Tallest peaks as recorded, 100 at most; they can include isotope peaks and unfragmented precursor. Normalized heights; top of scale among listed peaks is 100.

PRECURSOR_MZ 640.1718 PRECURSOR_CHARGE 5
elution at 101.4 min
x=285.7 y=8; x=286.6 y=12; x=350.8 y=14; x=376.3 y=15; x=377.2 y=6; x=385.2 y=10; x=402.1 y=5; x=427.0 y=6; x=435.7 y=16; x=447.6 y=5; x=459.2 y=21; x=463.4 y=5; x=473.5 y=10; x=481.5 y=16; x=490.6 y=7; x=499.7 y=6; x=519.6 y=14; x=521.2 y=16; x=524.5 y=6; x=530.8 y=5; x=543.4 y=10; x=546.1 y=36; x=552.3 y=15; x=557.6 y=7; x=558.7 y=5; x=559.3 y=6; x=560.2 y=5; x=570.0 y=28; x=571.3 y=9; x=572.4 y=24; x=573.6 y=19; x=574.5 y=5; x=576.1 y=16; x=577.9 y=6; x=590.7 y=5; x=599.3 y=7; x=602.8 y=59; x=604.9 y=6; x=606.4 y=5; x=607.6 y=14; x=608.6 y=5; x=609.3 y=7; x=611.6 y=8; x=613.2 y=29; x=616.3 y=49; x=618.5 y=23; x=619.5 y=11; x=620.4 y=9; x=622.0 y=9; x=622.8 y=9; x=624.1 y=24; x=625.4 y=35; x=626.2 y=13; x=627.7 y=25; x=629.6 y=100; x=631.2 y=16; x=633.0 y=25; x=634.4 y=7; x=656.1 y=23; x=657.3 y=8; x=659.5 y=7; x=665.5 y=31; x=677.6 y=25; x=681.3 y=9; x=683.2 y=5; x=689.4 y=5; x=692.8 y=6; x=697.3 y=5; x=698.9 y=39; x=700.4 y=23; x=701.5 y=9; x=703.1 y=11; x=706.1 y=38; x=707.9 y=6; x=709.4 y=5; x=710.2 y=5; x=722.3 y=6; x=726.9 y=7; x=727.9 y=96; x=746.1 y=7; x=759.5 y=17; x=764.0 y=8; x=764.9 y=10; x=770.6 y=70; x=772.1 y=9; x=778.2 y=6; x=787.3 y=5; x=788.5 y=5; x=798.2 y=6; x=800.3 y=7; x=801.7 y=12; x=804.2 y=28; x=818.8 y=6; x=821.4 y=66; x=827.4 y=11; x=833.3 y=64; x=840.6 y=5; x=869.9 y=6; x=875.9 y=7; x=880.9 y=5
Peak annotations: 376.3: y1 +K(+229.16), 546.1: y5++, 698.9: y11+++, 727.9: y12+++ +S, 770.6: y13+++ +Q, 833.3: y15+++ +ST, 459.2: b3 +(+229.16)-SAA, 572.4: b4 +L, 700.4: b5 +Q, 787.3: b6 +S, 616.3: b10++, 701.5: b5 iso1
Candidate: (+229.16)-SAALQSTQSQEEFK(+229.16)LEDLK(+229.16)K(+229.16) [almost certain, 99%]
Chemical formula: C130[13C]16H242N30[15N]4O44
Precursor error: +2.0 ppm
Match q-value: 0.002
Organism: Homo sapiens
Precursor neutral mass: 3195.823 Da
Stretches of unproven order: S1-A3, E11-L15, E16-K19

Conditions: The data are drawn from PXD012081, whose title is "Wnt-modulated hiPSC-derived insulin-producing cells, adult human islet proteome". Species sampled: Homo sapiens. Sample details: run type: fraction series; material: hiPSC-derived pancreatic endocrine cells and adult pancreatic islets (mixed in TMT pool); extract: basic pH reversed-phase peptide fraction. The peptides come from proteins digested with trypsin. Spectra were acquired by CID fragmentation; the instrument was Orbitrap Fusion. Fragments were measured at unit resolution, so match them within 0.5 m/z.